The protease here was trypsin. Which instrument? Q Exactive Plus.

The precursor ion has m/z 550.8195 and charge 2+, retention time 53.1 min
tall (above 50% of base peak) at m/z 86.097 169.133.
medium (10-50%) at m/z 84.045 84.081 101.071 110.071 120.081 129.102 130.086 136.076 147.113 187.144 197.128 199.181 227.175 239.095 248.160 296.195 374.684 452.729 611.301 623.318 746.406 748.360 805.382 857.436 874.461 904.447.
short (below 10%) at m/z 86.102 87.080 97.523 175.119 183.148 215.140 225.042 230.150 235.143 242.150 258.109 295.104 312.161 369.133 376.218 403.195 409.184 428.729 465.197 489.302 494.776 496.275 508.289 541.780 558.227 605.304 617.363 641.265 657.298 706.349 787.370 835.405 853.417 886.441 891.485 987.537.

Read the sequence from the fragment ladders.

The precursor at m/z 550.8195, charge 2+, has a neutral mass of 1099.624 Da.

y series, C-terminal end first, starting from the mass of water plus a proton (19.018):
y1 147.113: +128.095 = K
y2 248.160: +101.047 = T
y3 376.218: +128.058 = Q
y4 489.302: +113.084 = L/I
y5 617.363: +128.061 = Q
y6 746.406: +129.043 = E
y7 874.461: +128.055 = Q
y8 987.537: +113.076 = L/I
From: last y ion; to: whole peptide (MH+); difference: 113.09 = L/I

Spectrum assigned to ILQEQLQTK (calc. 1099.624 Da). Caveat: nothing in these steps tells L from I.

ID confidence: near certain
Annotated peaks:
y1: 147.113
y2: 248.160
y3: 376.218
y4: 489.302
y5: 617.363
y6: 746.406
y7: 874.461
y8: 987.537
b2: 227.175
y1-18: 129.102
y1-17: 130.086
y2-18: 230.150
y7-17: 857.436
y7-18^2: 428.729
a2: 199.181
E-18 immonium: 84.045
K-17 immonium: 84.081
L/I immonium: 86.097
Q immonium: 101.071